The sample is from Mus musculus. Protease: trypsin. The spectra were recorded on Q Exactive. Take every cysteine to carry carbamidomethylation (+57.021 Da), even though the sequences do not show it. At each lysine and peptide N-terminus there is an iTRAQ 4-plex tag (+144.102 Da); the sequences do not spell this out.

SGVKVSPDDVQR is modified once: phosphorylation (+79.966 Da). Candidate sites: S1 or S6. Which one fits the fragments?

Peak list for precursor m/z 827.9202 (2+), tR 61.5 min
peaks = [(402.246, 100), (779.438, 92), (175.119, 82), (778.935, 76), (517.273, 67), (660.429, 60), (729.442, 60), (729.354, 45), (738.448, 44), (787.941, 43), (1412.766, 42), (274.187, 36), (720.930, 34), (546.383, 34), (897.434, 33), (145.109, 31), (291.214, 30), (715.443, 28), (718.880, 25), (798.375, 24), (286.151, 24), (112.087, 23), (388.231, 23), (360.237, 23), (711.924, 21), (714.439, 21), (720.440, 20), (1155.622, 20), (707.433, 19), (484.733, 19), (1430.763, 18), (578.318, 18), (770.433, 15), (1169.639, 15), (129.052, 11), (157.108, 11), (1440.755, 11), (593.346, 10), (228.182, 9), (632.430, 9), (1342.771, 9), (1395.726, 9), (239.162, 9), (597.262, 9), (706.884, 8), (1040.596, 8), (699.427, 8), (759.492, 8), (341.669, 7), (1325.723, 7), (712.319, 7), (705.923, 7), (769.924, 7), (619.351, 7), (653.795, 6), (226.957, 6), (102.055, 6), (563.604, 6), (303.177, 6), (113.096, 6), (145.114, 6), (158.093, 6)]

The evidence from b3 at 388.231, b4 at 660.429 and b5 at 759.492 fits S6 and not S1. The peptide is SGVKVS[Phospho]PDDVQR, with the modification on S6.

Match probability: 99%
Fragment annotation: {"112.087": "imm R-NH3", "145.109": "whole tag", "157.108": "y1-H2O", "158.093": "y1-NH3", "175.119": "y1", "286.151": "y2-NH3", "303.177": "y2", "360.237": "a3", "388.231": "b3", "402.246": "y3", "517.273": "y4", "578.318": "b9-H3PO4++", "632.430": "a4", "660.429": "b4", "712.319": "y6-NH3", "729.354": "y6", "759.492": "b5", "778.935": "prec-H3PO4++", "779.438": "prec-H3PO4++ iso1", "798.375": "y7-H3PO4", "897.434": "y8-H3PO4", "1040.596": "b8-H3PO4", "1155.622": "b9-H3PO4", "1169.639": "y9-H3PO4", "1325.723": "y11-H3PO4"}